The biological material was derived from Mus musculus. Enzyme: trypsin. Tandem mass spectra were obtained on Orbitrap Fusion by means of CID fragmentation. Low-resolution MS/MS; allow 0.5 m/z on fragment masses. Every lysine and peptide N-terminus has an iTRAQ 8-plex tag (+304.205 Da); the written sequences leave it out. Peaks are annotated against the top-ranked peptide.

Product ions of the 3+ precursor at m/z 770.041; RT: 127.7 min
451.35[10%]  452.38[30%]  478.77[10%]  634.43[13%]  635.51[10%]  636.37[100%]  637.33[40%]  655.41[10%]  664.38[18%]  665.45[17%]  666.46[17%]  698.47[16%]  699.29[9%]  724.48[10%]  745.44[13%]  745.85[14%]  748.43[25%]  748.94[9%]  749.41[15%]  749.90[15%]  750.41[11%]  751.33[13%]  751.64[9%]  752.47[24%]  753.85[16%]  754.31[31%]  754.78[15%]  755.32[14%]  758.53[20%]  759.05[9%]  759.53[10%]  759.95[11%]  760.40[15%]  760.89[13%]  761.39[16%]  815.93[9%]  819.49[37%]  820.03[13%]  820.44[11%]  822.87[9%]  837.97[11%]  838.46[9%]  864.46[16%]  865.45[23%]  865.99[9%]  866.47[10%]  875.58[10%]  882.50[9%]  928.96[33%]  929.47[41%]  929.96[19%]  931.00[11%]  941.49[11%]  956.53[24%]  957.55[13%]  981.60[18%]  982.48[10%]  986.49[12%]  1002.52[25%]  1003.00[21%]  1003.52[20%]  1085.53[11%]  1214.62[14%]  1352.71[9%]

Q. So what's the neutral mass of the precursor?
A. By the relation M = (m/z − 1.00728) × 3, M is 2307.101 Da.

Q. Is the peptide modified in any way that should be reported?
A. No, none to report.

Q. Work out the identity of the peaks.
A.
y5+ 634.43
y6+ +N 748.43
y7+ +A 819.49
y8+ +H 956.53
y8++ 478.77
y9+ +E 1085.53
y10+ +E 1214.62
y14++ 822.87
y16++ +PD 928.96
b1+ +F 452.38
b5+ 882.50
b6+ +V 981.60
b9+ +IEE 1352.71
b10++ +H 745.44
b12++ +AN 837.97
b5-H2O+ 864.46
a3+ 636.37
b3+ or y11++ 664.38
y8+ isotope 957.55
b6+ isotope 982.48

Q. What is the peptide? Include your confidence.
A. FPDMSVIEEHANWSVSR (99%)